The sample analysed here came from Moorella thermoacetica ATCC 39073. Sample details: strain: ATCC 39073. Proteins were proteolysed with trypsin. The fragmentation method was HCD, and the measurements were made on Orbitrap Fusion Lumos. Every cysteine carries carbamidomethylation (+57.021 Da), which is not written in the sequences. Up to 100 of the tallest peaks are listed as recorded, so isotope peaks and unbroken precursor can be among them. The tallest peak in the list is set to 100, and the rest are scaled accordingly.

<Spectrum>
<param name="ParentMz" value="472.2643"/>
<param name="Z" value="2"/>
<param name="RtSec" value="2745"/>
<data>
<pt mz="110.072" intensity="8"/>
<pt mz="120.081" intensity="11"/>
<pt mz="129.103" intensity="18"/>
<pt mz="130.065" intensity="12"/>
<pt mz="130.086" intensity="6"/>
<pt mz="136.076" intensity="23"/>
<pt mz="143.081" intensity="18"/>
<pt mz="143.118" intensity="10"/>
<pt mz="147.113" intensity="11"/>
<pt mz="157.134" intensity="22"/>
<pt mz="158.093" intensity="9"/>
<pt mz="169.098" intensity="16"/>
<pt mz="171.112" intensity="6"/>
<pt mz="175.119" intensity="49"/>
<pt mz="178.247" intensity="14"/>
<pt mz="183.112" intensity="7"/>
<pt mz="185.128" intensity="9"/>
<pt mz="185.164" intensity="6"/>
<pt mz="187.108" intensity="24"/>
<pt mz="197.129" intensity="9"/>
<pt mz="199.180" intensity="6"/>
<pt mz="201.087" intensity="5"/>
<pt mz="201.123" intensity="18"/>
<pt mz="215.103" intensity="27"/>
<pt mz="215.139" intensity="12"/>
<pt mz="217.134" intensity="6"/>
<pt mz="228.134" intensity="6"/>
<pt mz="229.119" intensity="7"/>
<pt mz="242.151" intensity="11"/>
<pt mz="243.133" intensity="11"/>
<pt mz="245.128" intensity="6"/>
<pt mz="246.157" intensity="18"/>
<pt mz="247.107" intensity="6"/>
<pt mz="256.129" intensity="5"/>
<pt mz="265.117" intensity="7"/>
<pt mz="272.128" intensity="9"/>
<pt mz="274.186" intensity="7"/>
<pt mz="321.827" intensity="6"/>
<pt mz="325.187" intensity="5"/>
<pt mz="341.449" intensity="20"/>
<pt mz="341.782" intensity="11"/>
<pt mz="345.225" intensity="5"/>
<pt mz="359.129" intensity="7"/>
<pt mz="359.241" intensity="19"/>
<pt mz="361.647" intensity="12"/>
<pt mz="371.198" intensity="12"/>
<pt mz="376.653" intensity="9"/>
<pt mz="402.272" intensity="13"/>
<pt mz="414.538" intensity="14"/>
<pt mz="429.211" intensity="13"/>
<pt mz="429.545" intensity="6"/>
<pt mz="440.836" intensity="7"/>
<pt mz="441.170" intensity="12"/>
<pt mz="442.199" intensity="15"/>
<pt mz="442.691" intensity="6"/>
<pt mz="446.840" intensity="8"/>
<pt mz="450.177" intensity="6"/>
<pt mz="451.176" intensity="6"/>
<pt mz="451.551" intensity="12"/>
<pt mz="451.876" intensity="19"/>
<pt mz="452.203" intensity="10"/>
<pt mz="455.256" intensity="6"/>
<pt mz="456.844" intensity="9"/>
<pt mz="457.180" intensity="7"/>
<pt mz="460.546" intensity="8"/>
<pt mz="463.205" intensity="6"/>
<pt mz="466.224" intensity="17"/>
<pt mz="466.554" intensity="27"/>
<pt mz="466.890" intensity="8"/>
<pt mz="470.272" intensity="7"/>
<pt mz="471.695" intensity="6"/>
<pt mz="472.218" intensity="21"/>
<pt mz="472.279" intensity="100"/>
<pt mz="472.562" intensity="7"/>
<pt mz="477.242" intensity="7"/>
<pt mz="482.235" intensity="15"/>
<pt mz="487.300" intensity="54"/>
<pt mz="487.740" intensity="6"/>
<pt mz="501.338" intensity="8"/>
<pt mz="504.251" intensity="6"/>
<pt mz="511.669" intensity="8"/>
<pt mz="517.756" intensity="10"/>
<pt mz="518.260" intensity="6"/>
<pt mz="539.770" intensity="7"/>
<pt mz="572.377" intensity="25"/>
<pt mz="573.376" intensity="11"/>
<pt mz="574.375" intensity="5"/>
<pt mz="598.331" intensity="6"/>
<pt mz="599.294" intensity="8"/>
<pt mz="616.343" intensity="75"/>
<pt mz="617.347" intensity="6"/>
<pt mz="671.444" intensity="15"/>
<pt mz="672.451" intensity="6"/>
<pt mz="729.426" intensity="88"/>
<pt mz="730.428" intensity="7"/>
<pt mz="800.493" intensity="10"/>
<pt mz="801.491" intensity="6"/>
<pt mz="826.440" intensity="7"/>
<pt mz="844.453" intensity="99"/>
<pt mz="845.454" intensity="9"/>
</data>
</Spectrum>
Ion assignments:
ion	m/z
y1+ +R	175.119
y2+ +A	246.157
y3+ +I	359.241
y4+ +Q	487.300
y5+ +E	616.343
y6+ +L	729.426
y7+ +D	844.453
b2+ +VD	215.103
y1-NH3+	158.093
y4-NH3+	470.272
y5-H2O+	598.331
y7-H2O+	826.440
a2+	187.108
y5+ M+1	617.347
y6+ M+1	730.428
y7+ M+1	845.454
Interpretation: VDLEQIAR
ID confidence: confident
Mass error: +0.6 ppm; Explained intensity: 35%; Bonds covered: 7 of 7; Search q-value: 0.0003; Observed mass: 942.514 Da
Further peaks fit a co-eluting peptide: AAEVAVALAK, 2+, precursor 471.79. Ions: b2+ 143.081, y1+ 147.113, y4+ 402.272, y5+ 501.338, y6+ 572.377, y7+ 671.444, y8+ 800.493